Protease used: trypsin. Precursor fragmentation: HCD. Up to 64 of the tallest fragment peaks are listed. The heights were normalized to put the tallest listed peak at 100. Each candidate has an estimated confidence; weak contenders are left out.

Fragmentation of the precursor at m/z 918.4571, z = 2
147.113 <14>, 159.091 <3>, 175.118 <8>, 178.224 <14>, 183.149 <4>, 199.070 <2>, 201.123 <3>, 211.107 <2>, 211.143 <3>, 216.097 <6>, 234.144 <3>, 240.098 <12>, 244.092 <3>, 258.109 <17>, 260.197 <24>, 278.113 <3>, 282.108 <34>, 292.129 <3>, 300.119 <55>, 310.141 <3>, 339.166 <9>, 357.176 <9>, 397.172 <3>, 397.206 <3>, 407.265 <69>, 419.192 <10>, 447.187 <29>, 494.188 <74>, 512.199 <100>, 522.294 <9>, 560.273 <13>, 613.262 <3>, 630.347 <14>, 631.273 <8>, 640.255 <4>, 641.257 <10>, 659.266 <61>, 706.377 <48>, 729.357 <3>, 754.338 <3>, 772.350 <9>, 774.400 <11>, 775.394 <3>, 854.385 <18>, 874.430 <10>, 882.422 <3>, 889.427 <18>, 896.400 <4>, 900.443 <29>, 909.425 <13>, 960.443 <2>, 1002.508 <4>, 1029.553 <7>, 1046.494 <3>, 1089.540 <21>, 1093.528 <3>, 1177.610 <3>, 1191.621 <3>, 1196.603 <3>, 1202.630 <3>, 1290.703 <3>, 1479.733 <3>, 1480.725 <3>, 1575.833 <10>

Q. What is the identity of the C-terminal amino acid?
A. K, that is, lysine.

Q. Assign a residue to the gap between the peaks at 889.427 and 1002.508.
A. That is a gap of 113.081, so it matches leucine or isoleucine (L/I) (residue mass 113.084).

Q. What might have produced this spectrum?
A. EQVYNISIN[Deamidated]GSPLADSK [99%]

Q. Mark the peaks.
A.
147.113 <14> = y1, 159.091 <3> = ?, 175.118 <8> = ?, 178.224 <14> = ?, 183.149 <4> = ?, 199.070 <2> = ?, 201.123 <3> = ?, 211.107 <2> = ?, 211.143 <3> = ?, 216.097 <6> = ?, 234.144 <3> = y2, 240.098 <12> = b2-H2O, 244.092 <3> = ?, 258.109 <17> = b2, 260.197 <24> = ?, 278.113 <3> = ?, 282.108 <34> = ?, 292.129 <3> = ?, 300.119 <55> = ?, 310.141 <3> = ?, 339.166 <9> = b3-H2O, 357.176 <9> = b3, 397.172 <3> = ?, 397.206 <3> = ?, 407.265 <69> = ?, 419.192 <10> = ?, 447.187 <29> = ?, 494.188 <74> = ?, 512.199 <100> = ?, 522.294 <9> = ?, 560.273 <13> = ?, 613.262 <3> = ?, 630.347 <14> = y6, 631.273 <8> = ?, 640.255 <4> = ?, 641.257 <10> = ?, 659.266 <61> = ?, 706.377 <48> = ?, 729.357 <3> = b6-H2O, 754.338 <3> = ?, 772.350 <9> = ?, 774.400 <11> = y8, 775.394 <3> = ?, 854.385 <18> = ?, 874.430 <10> = ?, 882.422 <3> = ?, 889.427 <18> = y9, 896.400 <4> = ?, 900.443 <29> = ?, 909.425 <13> = ?, 960.443 <2> = ?, 1002.508 <4> = y10, 1029.553 <7> = ?, 1046.494 <3> = ?, 1089.540 <21> = y11, 1093.528 <3> = ?, 1177.610 <3> = ?, 1191.621 <3> = ?, 1196.603 <3> = ?, 1202.630 <3> = y12, 1290.703 <3> = ?, 1479.733 <3> = y14, 1480.725 <3> = y14 M+1, 1575.833 <10> = ?